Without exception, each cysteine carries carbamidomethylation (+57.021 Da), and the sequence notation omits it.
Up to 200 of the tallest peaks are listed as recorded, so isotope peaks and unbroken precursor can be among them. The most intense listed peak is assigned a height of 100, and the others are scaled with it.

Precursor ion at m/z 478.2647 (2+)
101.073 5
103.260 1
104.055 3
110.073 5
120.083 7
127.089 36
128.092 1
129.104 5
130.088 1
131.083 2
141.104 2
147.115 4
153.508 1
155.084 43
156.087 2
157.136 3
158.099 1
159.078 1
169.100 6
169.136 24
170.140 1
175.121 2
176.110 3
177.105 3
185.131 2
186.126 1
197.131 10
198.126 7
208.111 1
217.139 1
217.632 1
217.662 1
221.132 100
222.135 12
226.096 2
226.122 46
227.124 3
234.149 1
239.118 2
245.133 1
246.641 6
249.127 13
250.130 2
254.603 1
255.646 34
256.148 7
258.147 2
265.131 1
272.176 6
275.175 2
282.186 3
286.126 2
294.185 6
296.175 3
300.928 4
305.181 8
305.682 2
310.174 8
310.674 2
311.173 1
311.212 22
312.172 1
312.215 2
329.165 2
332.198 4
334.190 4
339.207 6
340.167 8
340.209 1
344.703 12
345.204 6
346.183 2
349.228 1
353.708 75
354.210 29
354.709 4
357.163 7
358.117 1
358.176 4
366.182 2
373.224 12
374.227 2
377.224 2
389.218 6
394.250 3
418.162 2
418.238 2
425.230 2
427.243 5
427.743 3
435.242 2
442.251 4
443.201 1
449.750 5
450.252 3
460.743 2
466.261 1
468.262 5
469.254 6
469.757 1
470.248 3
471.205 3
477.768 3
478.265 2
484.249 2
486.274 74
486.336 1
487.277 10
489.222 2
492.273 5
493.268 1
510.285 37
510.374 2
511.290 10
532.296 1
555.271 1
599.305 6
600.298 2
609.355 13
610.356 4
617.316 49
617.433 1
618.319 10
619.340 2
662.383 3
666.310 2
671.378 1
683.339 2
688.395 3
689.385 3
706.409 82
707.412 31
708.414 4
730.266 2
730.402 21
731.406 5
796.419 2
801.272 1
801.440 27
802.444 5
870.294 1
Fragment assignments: 101.073 [immonium Q], 104.055 [immonium M], 127.089 [a2], 128.092 [a2+i], 129.104 [y1-H2O], 130.088 [y1-NH3], 147.115 [y1], 155.084 [b2], 156.087 [b2+i], 198.126 [a3], 208.111 [b3-H2O], 226.122 [b3], 227.124 [b3+i], 258.147 [y2-NH3], 275.175 [y2], 282.186 [int PAI], 286.126 [int MPG], 311.212 [a4], 312.215 [a4+i], 332.198 [y3], 339.207 [b4], 340.167 [int PGGQ], 340.209 [b4+i], 389.218 [y4], 442.251 [a5], 449.750 [y9(2+)], 450.252 [y9(2+)+i], 469.254 [p-H2O(2+)], 469.757 [p-H2O(2+)+i], 470.248 [b5], 478.265 [p(2+)], 486.274 [y5], 487.277 [y5+i], 617.316 [y6], 618.319 [y6+i], 730.402 [y7], 731.406 [y7+i], 801.440 [y8], 802.444 [y8+i]
Rank 1: GPAIMPGGQK, confident
Modified residues: none
Formula: C41H70N12O12S
Mass error: +20.0 ppm
Cleavages seen: 9 of 9
Measured neutral mass: 954.515 Da
Likely also present: TFPVHTPR, charge 2, m/z 477.77; its peaks: 175.121 [y1], 249.127 [b2], 272.176 [y2], 346.183 [b3], 373.224 [y3], 510.285 [y4], 609.355 [y5], 706.409 [y6]

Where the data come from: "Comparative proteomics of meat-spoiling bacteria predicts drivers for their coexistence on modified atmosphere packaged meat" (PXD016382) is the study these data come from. Conditions of this sample: material: bacterial cells; medium: meat simulation medium; time: exponential growth phase. Protease used: trypsin. Acquired on Q Exactive HF-X with HCD.